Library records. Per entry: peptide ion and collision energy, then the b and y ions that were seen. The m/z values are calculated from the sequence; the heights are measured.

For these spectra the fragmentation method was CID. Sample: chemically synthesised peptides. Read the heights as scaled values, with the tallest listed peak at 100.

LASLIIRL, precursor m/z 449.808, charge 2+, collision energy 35
{714.487, 100%} y6;{384.261, 65%} b7++;{514.371, 65%} y4;{401.287, 62%} y3;
{185.128, 32%} b2;{498.329, 32%} b5;{767.514, 19%} b7;{288.203, 16%} y2;
{357.747, 16%} y6++;{385.245, 16%} b4;{627.455, 14%} y5;{272.160, 11%} b3;
{611.413, 8%} b6;{785.524, 5%} y7;{393.266, 3%} y7++

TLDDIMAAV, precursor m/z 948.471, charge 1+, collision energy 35
{831.392, 100%} b8;{760.355, 44%} b7;{689.317, 18%} b6;{558.277, 10%} b5;
{445.193, 3%} b4;{391.201, 1%} y4

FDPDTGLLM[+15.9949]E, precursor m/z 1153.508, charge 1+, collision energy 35
{891.413, 100%} y8;{859.420, 52%} b8;{1006.440, 45%} y9;{746.336, 22%} b7;
{679.333, 8%} y6;{578.285, 4%} y5;{408.180, 2%} y3;{521.264, 2%} y4;
{794.360, 2%} y7

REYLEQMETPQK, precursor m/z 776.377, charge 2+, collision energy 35
{1180.530, 100%} b9;{1079.483, 79%} b8;{372.224, 47%} y3;{473.272, 32%} y4;
{691.341, 28%} b5;{950.440, 19%} b7;{819.400, 18%} b6;{1405.642, 15%} b11;
{733.355, 12%} y6;{562.298, 9%} b4;{861.413, 9%} y7;{602.314, 5%} y5;
{990.456, 5%} y8;{275.171, 3%} y2;{286.151, 3%} b2;{449.214, 3%} b3;
{1266.604, 3%} y10;{1395.646, 3%} y11;{590.769, 2%} b9++;{639.295, 2%} b10++;
{703.324, 2%} b11++;{1103.540, 2%} y9

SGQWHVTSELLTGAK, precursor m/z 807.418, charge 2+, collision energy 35
{919.509, 100%} y9;{1018.578, 71%} y10;{695.326, 57%} b6;{1155.637, 56%} y11;
{596.258, 31%} b5;{671.362, 24%} y12++;{578.322, 23%} y11++;{818.462, 17%} y8;
{1238.616, 17%} b11;{796.374, 13%} b7;{376.219, 11%} y4;{1125.532, 11%} b10;
{602.387, 10%} y6;{1012.448, 10%} b9;{459.199, 9%} b4;{1341.716, 9%} y12;
{731.430, 8%} y7;{489.303, 7%} y5;{763.902, 7%} y14++;{1467.723, 7%} b14;
{734.365, 5%} b14++;{1339.664, 5%} b12;{273.119, 4%} b3;{275.171, 4%} y3;
{735.391, 4%} y13++;{883.406, 4%} b8;{563.270, 2%} b10++;{1396.686, 2%} b13;
{442.206, 1%} b8++;{670.336, 1%} b12++